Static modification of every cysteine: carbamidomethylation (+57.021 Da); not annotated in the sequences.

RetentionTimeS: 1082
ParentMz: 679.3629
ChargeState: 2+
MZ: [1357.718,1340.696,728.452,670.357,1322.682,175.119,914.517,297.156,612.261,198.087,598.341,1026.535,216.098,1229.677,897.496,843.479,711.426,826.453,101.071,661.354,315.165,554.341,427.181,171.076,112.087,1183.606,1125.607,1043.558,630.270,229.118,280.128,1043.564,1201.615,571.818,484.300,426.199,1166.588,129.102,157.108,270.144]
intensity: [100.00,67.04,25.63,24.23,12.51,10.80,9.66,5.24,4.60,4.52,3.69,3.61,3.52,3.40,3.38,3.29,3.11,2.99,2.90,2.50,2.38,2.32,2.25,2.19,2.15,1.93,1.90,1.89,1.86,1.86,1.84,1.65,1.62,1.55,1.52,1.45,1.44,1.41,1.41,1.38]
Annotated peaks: 175.119 [y1]; 728.452 [y6]; 843.479 [y7]; 914.517 [y8]; 1043.558 [y9]; 571.818 [y10^2]; 216.098 [b2]; 315.165 [b3]; 630.270 [b6]; 1183.606 [b11]; 157.108 [y1-18]; 484.300 [y4-17]; 598.341 [y5-17]; 711.426 [y6-17]; 826.453 [y7-17]; 897.496 [y8-17]; 1026.535 [y9-17]; 1125.607 [y10-17]; 198.087 [b2-18]; 297.156 [b3-18]; 426.199 [b4-18]; 427.181 [b4-17]; 612.261 [b6-18]; 1166.588 [b11-17]; 101.071 [a1]; 670.357 [p-18^2]; 1357.718 [p]; 112.087 [Imm-R-17]
Candidate: QSVEADINGLRR
Posterior probability: 0.99
Chemical formula: C55H96N20O20; Bond coverage: 6 of 11; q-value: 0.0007; Protein match: Keratin, type I cytoskeletal 10 (KRT10, P13645); Measured neutral mass: 1356.711 Da; Order not shown by the fragments: Q1-S2, I7-R11

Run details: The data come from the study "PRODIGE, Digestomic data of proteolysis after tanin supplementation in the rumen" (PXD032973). Taxonomy: Medicago x varia. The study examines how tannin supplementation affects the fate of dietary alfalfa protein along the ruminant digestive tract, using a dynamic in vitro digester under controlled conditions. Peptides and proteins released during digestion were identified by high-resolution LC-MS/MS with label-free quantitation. Protease for the digest: trypsin.